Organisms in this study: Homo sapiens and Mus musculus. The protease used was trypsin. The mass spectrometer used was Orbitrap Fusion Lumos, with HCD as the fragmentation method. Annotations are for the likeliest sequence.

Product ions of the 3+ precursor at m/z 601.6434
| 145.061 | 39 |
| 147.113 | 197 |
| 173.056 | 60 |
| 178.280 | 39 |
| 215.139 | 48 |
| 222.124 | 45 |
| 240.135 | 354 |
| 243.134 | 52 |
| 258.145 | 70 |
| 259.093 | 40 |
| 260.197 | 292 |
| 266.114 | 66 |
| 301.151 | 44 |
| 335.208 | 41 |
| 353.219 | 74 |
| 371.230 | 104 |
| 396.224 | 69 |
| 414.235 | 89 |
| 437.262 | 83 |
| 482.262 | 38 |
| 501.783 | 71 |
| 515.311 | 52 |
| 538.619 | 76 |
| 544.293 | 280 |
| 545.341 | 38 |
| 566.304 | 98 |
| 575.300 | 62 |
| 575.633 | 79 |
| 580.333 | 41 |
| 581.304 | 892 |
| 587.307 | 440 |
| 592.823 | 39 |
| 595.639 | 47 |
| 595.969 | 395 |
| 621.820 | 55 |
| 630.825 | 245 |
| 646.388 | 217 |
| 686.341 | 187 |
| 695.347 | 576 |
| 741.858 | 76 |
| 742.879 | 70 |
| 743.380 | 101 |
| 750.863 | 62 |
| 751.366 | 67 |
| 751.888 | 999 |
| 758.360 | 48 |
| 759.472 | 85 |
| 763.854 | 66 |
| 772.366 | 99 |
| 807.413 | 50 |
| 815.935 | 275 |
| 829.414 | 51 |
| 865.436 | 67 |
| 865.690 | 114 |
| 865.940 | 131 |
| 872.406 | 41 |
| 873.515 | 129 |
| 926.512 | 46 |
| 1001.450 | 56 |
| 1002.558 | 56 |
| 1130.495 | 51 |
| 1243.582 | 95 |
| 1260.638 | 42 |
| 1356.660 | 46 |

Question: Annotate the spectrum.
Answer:
- y1, 147.113
- y2, 260.197
- y4, 545.341
- y5, 646.388
- y6, 759.472
- y7, 873.515
- y7 2+, 437.262
- y8, 1002.558
- y8 2+, 501.783
- y9 2+, 566.304
- y10, 1260.638
- y10 2+, 630.825
- y11 2+, 695.347
- y12 2+, 751.888
- y13 2+, 815.935
- y13 3+, 544.293
- b1, 173.056
- b2, 301.151
- b3, 414.235
- b12 2+, 772.366
- y3-H2O, 371.230
- y10-H2O 2+, 621.820
- y11-H2O 2+, 686.341
- y12-H2O 2+, 742.879
- y12-NH3 2+, 743.380
- b3-H2O, 396.224
- b12-NH3 2+, 763.854
- a1, 145.061
- precursor-H2O 3+, 595.639
- precursor-NH3 3+, 595.969
- int(LT), 215.139
- int(LE), 243.134
- int(EE), 259.093

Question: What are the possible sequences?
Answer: (carb)-EKLEEEENLTRELK (confidence 0.85)